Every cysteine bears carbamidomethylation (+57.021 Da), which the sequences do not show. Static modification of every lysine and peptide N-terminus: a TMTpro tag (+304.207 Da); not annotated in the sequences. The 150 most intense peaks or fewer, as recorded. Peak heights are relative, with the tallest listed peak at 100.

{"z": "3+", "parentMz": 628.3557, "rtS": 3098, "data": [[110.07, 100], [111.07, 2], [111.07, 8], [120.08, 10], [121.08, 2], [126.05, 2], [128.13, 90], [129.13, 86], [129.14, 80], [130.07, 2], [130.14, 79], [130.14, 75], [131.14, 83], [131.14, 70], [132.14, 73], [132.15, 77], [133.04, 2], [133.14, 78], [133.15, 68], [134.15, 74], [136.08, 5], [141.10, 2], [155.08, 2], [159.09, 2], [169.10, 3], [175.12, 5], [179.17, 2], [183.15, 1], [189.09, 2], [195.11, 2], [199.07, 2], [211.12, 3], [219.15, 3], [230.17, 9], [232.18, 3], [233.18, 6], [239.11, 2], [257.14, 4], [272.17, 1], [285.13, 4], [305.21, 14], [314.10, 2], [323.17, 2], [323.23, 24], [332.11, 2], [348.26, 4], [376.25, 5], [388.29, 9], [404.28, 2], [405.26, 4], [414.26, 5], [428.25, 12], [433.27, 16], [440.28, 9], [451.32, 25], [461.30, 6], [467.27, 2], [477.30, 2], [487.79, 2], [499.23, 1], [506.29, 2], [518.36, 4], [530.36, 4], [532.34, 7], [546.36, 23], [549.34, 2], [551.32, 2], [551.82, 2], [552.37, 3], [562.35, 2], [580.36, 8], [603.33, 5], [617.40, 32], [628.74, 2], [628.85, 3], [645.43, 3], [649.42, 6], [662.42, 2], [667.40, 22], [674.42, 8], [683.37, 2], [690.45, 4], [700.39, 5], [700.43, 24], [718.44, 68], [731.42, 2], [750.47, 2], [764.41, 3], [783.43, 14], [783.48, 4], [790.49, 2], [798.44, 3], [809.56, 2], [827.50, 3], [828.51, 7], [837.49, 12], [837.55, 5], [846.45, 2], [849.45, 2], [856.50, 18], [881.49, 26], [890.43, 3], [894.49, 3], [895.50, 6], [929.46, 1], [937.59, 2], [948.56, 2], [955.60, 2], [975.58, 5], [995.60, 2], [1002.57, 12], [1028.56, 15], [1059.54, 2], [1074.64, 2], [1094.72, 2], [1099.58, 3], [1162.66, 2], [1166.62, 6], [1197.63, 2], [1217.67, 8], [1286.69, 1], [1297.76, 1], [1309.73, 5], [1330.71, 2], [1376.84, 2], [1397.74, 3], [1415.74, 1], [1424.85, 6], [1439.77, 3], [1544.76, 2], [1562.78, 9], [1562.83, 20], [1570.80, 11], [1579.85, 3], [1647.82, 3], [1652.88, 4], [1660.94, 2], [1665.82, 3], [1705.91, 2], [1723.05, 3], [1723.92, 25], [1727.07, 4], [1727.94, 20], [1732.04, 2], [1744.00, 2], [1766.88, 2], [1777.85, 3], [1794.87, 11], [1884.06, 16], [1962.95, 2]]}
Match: AGIATHFVDSEK
Confidence: high
Modified residues: only the fixed ones
Theoretical neutral mass: 1882.0446 Da
Intensity explained: 75%
Backbone bonds with an ion: 11 of 11
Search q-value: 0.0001
Species: Rattus norvegicus
Measured neutral mass: 1882.045 Da
Labelled peaks: [(110.07, "imm(H)"), (111.07, "imm(H) 13C"), (120.08, "imm(F)"), (121.08, "imm(F) 13C"), (128.13, "tag reporter"), (129.13, "tag reporter"), (129.14, "tag reporter"), (130.14, "tag reporter"), (130.14, "tag reporter"), (131.14, "tag reporter"), (131.14, "tag reporter"), (132.14, "tag reporter"), (132.15, "tag reporter"), (133.14, "tag reporter"), (133.15, "tag reporter"), (134.15, "tag reporter"), (211.12, "internal TH-CO"), (239.11, "internal TH"), (257.14, "internal HF-CO"), (285.13, "internal HF"), (305.21, "tag ion"), (314.10, "internal DSE-H2O"), (332.11, "internal DSE"), (348.26, "a1"), (376.25, "b1"), (428.25, "b6++"), (433.27, "b2"), (451.32, "y1"), (499.23, "internal HFVD"), (518.36, "a3"), (546.36, "b3"), (551.32, "b8++"), (551.82, "b8++ 13C"), (562.35, "y2-H2O"), (580.36, "y2"), (617.40, "b4"), (667.40, "y3"), (690.45, "a5"), (700.43, "b5-H2O"), (718.44, "b5"), (764.41, "y4-H2O"), (837.49, "b6-H2O"), (881.49, "y5"), (1002.57, "b7"), (1028.56, "y6")]

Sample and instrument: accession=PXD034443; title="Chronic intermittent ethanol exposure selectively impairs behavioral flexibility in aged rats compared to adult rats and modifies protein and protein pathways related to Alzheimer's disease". Species: Rattus norvegicus. Sample details: material: hippocampus; time: aged (70 weeks old at start); tmt mix: ethanol gavage and water gavage rats; fraction: 3. Protease for the digest: trypsin. Spectra from Q Exactive HF.